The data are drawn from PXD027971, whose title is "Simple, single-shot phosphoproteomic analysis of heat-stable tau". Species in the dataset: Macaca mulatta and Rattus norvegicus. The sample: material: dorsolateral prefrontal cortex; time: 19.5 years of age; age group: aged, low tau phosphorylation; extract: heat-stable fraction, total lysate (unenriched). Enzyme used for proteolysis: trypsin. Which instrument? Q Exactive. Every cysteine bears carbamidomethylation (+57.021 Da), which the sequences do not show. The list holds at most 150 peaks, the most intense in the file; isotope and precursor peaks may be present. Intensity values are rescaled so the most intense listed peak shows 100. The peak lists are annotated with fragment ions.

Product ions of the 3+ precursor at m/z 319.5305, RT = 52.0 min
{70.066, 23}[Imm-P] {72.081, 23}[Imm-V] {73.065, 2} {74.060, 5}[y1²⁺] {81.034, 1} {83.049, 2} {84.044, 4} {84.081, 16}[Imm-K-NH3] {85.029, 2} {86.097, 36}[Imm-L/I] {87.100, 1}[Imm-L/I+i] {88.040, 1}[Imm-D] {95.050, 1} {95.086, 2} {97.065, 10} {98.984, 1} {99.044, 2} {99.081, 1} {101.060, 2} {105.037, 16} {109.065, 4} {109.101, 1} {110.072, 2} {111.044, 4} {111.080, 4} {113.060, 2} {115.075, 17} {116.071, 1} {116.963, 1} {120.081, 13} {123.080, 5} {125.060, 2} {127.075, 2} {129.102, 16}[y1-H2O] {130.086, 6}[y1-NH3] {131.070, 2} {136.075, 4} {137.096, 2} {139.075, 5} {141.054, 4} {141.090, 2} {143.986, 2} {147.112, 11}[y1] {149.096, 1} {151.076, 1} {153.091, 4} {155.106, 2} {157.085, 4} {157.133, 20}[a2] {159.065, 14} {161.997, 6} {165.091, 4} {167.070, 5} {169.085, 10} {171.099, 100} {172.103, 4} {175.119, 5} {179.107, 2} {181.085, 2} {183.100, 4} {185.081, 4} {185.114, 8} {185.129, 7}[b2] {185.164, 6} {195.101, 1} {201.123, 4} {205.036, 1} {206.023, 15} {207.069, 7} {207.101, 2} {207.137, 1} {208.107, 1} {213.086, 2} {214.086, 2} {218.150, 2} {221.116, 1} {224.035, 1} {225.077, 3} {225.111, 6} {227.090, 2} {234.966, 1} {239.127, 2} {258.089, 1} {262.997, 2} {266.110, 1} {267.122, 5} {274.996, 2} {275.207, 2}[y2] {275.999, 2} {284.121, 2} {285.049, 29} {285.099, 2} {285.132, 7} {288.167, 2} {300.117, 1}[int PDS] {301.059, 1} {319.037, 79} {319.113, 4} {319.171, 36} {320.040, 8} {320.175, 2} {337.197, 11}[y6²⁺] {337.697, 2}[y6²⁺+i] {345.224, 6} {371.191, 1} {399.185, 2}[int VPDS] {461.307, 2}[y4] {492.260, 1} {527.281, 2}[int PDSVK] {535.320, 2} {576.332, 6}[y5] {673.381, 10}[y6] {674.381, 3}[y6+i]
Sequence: ALVPDSVKK (prob. 99%)
Formula: C43H77N11O13 | Monoisotopic mass: 955.5702 Da | Error: -0.6 ppm | Explained intensity: 27% | Bonds covered: 6 of 8 | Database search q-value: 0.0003 | Observed mass: 955.570 Da | Order not shown by the fragments: A1-L2, S6-V7